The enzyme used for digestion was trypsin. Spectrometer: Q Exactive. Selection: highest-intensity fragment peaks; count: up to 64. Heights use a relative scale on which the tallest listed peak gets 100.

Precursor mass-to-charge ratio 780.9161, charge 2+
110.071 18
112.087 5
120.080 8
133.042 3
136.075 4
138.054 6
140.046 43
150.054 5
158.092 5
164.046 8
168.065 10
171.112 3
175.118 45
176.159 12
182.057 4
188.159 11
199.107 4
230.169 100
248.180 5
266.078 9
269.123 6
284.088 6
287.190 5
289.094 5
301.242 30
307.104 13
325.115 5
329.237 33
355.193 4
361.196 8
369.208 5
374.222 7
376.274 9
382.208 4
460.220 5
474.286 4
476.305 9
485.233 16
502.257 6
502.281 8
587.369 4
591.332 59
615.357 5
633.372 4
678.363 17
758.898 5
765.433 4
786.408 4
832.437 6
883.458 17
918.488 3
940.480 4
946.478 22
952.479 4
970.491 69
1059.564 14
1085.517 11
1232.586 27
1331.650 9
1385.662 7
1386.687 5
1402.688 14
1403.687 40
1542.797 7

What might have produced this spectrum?
- [TMT6plex]-VFDSPGNLPTER 99%

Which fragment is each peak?
  175.118 y1
  502.257 y4
  786.408 y7
  883.458 y8
  970.491 y9
  1085.517 y10
  1232.586 y11
  329.237 b1
  476.305 b2
  591.332 b3
  678.363 b4
  832.437 b6
  946.478 b7
  1059.564 b8
  158.092 y1-NH3
  485.233 y4-NH3
  952.479 y9-H2O
  301.242 a1
  918.488 a7
  171.112 internal-PT-CO
  199.107 internal-PT
  269.123 internal-PGN
  382.208 internal-PGNL
  112.087 R-NH3 immonium
  120.080 F immonium
  230.169 intact tag

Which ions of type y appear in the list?
y1, y4, y7, y8, y9, y10 and y11.

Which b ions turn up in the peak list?
b1, b2, b3, b4, b6, b7 and b8.

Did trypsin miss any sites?
The peptide contains none.

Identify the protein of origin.
Nucleoporin Nup159/Nup146 N-terminal domain-containing protein (NEMVEDRAFT_v1g1760, A7SYI5), residues 22 to 33.